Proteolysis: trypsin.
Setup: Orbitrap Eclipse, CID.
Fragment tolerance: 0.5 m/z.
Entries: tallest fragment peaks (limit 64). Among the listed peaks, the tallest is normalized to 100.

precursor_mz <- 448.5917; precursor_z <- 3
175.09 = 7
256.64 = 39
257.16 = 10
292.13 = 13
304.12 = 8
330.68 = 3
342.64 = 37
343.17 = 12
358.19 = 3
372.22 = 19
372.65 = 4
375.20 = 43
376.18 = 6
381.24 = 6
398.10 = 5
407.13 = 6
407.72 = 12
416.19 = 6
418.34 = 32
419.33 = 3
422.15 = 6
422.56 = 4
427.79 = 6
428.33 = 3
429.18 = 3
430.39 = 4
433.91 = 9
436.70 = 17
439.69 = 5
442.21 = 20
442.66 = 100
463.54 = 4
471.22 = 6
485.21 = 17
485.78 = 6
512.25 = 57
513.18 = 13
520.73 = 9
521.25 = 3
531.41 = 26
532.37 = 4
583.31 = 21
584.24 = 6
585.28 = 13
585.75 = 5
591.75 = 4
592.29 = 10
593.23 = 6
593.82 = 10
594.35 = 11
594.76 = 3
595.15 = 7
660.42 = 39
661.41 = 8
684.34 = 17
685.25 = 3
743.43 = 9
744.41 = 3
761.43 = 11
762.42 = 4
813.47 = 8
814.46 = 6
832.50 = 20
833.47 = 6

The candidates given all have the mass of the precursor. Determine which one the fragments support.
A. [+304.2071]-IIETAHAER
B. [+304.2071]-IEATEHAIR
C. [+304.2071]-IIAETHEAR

Answer: A ([+304.2071]-IIETAHAER). b and y ions matched to peaks: 20 for A, 4 for B and 12 for C.

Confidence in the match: 99%
Marked peaks:
  175.09 y1
  256.64 y4^2+
  292.13 y5^2+
  304.12 y2
  342.64 y6^2+
  358.19 y3-NH3
  372.22 b4-H2O^2+
  375.20 y3
  376.18 y3 13C
  381.24 b4^2+
  418.34 b1
  419.33 b1 13C
  442.66 precursor-H2O^3+
  485.21 b6^2+
  512.25 y4
  513.18 y4 13C
  520.73 b7^2+
  531.41 b2
  532.37 b2 13C
  583.31 y5
  584.24 y5 13C
  585.28 b8^2+
  660.42 b3
  661.41 b3 13C
  684.34 y6
  685.25 y6 13C
  743.43 b4-H2O
  744.41 b4-H2O 13C
  761.43 b4
  762.42 b4 13C
  813.47 y7
  832.50 b5
  833.47 b5 13C